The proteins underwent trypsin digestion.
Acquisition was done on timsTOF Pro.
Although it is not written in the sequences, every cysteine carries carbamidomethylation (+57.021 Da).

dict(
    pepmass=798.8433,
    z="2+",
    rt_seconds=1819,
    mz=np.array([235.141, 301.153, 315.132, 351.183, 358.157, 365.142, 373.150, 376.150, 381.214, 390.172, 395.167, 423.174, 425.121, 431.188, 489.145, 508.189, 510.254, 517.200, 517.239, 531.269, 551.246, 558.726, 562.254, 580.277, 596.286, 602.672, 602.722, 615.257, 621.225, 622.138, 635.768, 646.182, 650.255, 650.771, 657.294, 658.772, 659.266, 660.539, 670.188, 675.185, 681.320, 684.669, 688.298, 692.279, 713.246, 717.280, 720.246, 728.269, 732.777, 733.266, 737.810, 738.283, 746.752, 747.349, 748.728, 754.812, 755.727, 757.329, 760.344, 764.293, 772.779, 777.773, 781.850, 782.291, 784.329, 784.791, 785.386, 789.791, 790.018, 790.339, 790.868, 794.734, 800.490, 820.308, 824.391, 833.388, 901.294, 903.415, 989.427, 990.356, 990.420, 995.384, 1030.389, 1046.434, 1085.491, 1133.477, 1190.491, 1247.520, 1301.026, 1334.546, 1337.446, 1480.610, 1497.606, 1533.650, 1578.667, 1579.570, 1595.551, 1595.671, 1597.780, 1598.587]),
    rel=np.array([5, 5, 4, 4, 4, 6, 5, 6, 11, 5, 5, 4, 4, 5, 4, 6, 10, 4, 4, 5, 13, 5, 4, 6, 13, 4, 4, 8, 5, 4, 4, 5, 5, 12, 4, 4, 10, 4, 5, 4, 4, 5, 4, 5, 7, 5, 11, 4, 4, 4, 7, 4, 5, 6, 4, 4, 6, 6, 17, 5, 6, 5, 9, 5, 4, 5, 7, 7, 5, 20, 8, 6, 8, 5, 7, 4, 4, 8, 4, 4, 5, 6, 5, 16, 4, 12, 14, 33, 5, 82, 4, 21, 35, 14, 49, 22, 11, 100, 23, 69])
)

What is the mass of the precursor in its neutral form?
That works out to 1595.672 Da: (m/z − 1.00728) × 2.

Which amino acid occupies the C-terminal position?
Lysine, K.

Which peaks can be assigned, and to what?
381.214: y3 +SFK, 510.254: y4 +E, 760.344: y6 +YS, 989.427: y8 +ND, 1046.434: y9 +G, 1133.477: y10 +S, 1190.491: y11 +G, 1247.520: y12 +G, 1334.546: y13 +S, 1497.606: y14 +Y, 551.246: b6, 558.726: y10-NH3^2, 615.257: y12-H2O^2, 658.772: y13-H2O^2, 659.266: y13-NH3^2, 1480.610: y14-NH3, 820.308: b9-NH3, 235.141: a2, 790.339: prec-NH3^2, 365.142: internal YSGG

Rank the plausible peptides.
VYSGGSGNDYSESFK - near certain

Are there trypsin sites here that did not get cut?
Zero missed sites.